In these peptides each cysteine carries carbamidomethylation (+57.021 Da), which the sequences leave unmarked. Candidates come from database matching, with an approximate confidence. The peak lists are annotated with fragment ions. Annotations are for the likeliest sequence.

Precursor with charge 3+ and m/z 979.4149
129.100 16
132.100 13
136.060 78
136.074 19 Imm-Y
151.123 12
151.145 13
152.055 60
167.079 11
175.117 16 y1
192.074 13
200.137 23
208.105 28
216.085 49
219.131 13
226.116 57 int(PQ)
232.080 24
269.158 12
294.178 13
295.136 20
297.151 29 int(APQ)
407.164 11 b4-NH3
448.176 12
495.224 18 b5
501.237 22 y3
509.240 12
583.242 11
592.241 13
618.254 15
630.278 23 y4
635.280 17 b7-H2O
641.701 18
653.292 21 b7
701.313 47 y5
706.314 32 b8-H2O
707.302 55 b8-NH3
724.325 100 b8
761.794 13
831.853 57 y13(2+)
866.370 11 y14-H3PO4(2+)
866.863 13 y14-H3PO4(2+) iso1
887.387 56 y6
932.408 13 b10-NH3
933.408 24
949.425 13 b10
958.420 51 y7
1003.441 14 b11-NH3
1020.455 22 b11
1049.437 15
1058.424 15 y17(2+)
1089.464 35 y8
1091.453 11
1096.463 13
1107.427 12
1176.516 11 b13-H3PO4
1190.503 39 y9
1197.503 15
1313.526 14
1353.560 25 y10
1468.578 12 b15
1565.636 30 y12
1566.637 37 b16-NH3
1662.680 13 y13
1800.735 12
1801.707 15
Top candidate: QSHAASAAPQASS(ph)PPDYTMAWAEYYR
Conf.: 90%
Competing matches: QSHAASAAPQAS(ph)SPPDYTMAWAEYYR - 5%
Too few site-determining ions to place the modification firmly.
Chemical formula: C126H179N34O44PS
Theoretical neutral mass: 2935.2273 Da
Backbone bonds with an ion: 18 of 25
Residues the ladder does not order: Q1-A5, S6-A7, S12-S13

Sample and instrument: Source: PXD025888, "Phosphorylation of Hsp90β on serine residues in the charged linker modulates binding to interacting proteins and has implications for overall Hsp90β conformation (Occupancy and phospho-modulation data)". Sample from Homo sapiens. Acquisition was done on Orbitrap Fusion.